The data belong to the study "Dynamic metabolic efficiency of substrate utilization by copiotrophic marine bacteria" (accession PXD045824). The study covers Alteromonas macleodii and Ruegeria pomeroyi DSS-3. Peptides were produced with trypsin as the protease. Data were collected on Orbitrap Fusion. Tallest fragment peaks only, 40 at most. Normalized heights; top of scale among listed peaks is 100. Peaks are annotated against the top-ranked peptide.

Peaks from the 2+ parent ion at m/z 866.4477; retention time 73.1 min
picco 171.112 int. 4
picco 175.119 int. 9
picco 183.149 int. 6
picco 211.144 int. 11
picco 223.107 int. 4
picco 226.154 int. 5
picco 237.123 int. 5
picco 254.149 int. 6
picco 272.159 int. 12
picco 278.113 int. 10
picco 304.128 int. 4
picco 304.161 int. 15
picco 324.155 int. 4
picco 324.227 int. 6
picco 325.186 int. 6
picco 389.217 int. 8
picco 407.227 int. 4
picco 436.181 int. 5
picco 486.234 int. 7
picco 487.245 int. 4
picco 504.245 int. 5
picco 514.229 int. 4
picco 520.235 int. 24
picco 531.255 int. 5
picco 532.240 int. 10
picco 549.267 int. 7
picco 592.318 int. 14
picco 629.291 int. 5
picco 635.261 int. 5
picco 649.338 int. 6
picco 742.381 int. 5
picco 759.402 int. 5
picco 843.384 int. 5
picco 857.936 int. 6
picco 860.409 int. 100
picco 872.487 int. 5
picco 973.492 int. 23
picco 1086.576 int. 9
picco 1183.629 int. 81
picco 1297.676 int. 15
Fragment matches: 175.119 [y1 +R]; 304.161 [y2 +E]; 520.235 [y4 +SE]; 635.261 [y5 +D]; 860.409 [y7 +PK]; 973.492 [y8 +L]; 487.245 [y8++]; 1086.576 [y9 +L]; 1183.629 [y10 +P]; 592.318 [y10++]; 1297.676 [y11 +N]; 649.338 [y11++]; 171.112 [b2 +LG]; 272.159 [b3 +T]; 549.267 [b5 +YN]; 759.402 [b7 +PL]; 872.487 [b8 +L]; 843.384 [y7-NH3]; 254.149 [b3-H2O]; 531.255 [b5-H2O]; 532.240 [b5-NH3]; 629.291 [b6-NH3]; 742.381 [b7-NH3]; 857.936 [parent-NH3++]; 183.149 [internal PL-CO]; 211.144 [internal PL]; 226.154 [internal PK]; 278.113 [internal YN]; 324.227 [internal PLL]; 325.186 [internal NPL]; 436.181 [internal GTYN]
Suggested sequence: LGTYNPLLPKDSEER (prob. 0.99)
PTMs: none
Elemental formula: C76H122N20O26
Theoretical neutral mass: 1730.8839 Da
Mass error: -1.8 ppm
Share of listed intensity explained: 90%
Cleavages seen: 11 of 14
Protein match: Small ribosomal subunit protein bS16 (rpsP, Q5LNF2)
Species: Ruegeria pomeroyi
Precursor neutral mass: 1730.881 Da